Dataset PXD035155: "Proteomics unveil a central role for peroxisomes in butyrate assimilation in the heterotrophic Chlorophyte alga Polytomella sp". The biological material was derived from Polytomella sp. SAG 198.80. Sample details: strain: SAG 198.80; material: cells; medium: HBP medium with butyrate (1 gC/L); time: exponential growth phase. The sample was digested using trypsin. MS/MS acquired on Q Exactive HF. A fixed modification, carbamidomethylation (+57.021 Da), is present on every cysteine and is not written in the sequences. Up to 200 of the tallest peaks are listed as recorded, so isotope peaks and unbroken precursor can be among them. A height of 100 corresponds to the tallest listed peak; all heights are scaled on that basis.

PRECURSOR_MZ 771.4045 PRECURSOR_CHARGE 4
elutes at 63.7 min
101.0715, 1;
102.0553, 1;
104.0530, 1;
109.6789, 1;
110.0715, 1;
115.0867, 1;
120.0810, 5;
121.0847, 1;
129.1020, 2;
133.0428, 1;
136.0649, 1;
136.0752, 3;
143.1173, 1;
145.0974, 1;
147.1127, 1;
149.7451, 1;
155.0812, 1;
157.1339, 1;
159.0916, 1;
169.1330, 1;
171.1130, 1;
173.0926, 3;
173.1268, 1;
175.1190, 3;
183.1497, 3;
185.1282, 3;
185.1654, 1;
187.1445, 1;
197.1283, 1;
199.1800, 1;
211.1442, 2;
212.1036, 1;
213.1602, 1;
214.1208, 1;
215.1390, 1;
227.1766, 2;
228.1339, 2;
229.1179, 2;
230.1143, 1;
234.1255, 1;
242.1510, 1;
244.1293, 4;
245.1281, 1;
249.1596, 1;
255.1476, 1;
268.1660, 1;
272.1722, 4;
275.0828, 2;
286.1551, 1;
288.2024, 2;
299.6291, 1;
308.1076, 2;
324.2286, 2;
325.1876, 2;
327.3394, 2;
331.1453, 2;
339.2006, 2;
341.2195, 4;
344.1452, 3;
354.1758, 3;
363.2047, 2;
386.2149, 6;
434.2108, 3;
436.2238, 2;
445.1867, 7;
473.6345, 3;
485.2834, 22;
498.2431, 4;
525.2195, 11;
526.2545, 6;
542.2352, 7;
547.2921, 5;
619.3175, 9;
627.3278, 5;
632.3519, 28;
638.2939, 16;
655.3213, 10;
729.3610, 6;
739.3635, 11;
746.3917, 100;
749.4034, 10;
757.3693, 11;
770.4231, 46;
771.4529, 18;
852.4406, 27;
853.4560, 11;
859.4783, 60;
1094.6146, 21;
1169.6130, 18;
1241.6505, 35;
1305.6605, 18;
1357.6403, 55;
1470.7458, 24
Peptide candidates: {"LGCNPIPGIEEVNIFKDDIVINFVNPR": "good"}
Modifications: only the fixed ones | Theoretical neutral mass: 3081.5957 Da | Explained intensity: 45% | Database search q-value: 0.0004 | Source protein: Nascent polypeptide-associated complex subunit beta (PPAR00522_LOCUS12989, A0A6U0WIK2) | Position in protein: 46-72 | Order taken from the database: L1-G2, P7-V20
Peak assignments:
  102.06 Imm-E
  120.08 Imm-F
  121.08 Imm-F 13C
  133.04 Imm-C(cam)
  143.12 a2
  155.08 internal-PG
  171.11 b2
  175.12 y1
  183.15 internal-PI-CO
  185.17 internal-IV-CO
  211.14 internal-PI
  212.10 internal-NP
  213.16 internal-IV
  214.12 internal-VN
  228.13 internal-NI
  229.12 internal-EV
  244.13 internal-KD
  255.15 y2-NH3
  268.17 internal-IPG
  272.17 y2
  275.08 internal-CN
  325.19 internal-NPI
  331.15 b3
  344.15 internal-DDI
  386.21 y3
  445.19 b4
  485.28 y4
  526.25 internal-PGIEE
  542.24 b5
  627.33 a6
  632.35 y5
  638.29 b6-NH3
  655.32 b6
  729.36 y6-NH3
  746.39 y6
  859.48 y7